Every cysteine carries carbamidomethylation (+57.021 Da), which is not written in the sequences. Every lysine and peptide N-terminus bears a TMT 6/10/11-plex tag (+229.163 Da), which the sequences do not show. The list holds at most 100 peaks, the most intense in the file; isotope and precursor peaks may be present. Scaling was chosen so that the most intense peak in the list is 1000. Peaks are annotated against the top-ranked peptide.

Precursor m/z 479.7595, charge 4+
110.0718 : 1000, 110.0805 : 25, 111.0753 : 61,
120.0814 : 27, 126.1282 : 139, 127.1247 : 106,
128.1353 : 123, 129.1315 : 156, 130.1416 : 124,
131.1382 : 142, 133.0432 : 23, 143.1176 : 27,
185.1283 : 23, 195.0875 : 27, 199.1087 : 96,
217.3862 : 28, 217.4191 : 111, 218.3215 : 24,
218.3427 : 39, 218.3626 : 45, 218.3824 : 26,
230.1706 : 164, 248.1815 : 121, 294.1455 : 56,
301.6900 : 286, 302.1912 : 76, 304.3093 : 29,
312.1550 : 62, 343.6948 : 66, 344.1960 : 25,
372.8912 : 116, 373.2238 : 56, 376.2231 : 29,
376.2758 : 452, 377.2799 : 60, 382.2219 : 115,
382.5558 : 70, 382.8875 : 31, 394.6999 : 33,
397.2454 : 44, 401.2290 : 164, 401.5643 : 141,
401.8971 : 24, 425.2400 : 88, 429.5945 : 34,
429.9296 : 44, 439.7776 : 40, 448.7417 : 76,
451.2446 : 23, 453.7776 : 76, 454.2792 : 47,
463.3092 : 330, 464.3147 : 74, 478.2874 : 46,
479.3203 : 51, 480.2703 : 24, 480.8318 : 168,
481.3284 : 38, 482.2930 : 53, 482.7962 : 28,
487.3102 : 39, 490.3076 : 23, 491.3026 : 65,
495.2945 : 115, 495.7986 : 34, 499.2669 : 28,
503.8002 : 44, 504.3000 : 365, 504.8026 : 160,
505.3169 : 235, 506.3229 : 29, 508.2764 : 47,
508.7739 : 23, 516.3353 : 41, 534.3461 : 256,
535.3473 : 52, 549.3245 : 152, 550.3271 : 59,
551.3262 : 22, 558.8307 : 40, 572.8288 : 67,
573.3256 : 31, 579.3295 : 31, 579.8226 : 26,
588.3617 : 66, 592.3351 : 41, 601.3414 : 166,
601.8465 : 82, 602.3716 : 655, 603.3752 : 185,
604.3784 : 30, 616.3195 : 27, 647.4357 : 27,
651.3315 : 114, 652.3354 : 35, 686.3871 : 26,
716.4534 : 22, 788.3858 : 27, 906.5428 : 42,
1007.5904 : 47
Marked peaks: y1 +K (376.2758) | y2 +D (491.3026) | y3 +C (651.3315) | y4 +H (788.3858) | y4^2+ (394.6999) | y5^2+ +L (451.2446) | b3 +TFA (549.3245) | b4 +H (686.3871) | b4^2+ (343.6948) | b7^2+ +LSE (508.2764) | b7-H2O^2+ (499.2669) | imm(H) (110.0718) | imm(F) (120.0814) | imm(C(cam)) (133.0432) | tag ion (230.1706) | reporter ion (126.1282) | reporter ion (127.1247) | reporter ion (128.1353) | reporter ion (129.1315) | reporter ion (130.1416) | reporter ion (131.1382) | imm(H) isotope (111.0753) | b4^2+ isotope (344.1960) | y1 isotope (377.2799) | b7^2+ isotope (508.7739) | b3 isotope (550.3271) | b3 2nd isotope (551.3262) | y3 isotope (652.3354)
Best hit: TFAHLSELHCDK
Confidence: high
Formula: C79[13C]8H136N20[15N]2O24S
Monoisotopic mass: 1915.0028 Da
Mass error: +3.2 ppm
Share of listed intensity explained: 35%
Bonds covered: 7 of 11
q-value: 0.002
Peptide ends: one end was not made by the enzyme

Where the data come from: In terms of species, the sample is from Rattus norvegicus. Experimental condition: material: adenohypophysis; multiplexed conditions: negative control and GnRH (gonadorelin) treated. The protease here was trypsin. MS2 spectra: HCD, acquired on Q Exactive HF.